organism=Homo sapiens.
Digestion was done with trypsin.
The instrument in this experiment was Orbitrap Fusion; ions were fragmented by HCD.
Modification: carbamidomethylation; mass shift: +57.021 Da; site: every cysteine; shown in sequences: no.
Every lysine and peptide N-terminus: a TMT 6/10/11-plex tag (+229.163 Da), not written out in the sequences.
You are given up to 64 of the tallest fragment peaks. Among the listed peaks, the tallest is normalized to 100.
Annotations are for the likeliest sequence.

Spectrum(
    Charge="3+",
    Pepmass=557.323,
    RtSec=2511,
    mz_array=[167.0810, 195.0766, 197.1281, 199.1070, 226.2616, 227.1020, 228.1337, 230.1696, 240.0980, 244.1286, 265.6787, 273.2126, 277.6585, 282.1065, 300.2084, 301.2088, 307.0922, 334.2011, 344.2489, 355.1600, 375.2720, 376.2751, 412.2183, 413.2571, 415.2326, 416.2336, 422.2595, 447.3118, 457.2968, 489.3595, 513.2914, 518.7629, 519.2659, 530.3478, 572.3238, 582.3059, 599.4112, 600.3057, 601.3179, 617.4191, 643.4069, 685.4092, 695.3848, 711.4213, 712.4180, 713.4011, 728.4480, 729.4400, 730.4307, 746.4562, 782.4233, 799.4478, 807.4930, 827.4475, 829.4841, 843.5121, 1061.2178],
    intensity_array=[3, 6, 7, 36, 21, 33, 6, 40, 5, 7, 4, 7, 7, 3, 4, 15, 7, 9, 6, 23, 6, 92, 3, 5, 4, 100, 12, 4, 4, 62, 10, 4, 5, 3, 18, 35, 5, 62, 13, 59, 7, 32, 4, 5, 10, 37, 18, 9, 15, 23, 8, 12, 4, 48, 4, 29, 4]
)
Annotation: [(199.1070, "internal PE-CO"), (227.1020, "internal PE"), (228.1337, "internal LN"), (230.1696, "intact tag"), (273.2126, "a1"), (301.2088, "b1"), (355.1600, "internal PEQ"), (376.2751, "y1"), (412.2183, "internal PSLN"), (413.2571, "y5-H2O++"), (416.2336, "b2"), (422.2595, "y5++"), (489.3595, "y2"), (513.2914, "b3"), (582.3059, "b4-H2O"), (599.4112, "y3-H2O"), (617.4191, "y3"), (685.4092, "a5"), (695.3848, "b5-H2O"), (713.4011, "b5"), (728.4480, "y4-H2O"), (729.4400, "y4-NH3"), (746.4562, "y4"), (799.4478, "a6"), (827.4475, "b6"), (843.5121, "y5")]
ID: ADPSLNPEQLK, probability 0.99
Monoisotopic mass: 1668.9452 Da
Explained intensity: 74%
Protein match: Protein kinase C and casein kinase substrate in neurons protein 2 (PACSIN2, Q9UNF0)
Position in protein: 178-188
Protein's organism: Homo sapiens
Measured neutral mass: 1668.947 Da
Stretches of unproven order: S4-L5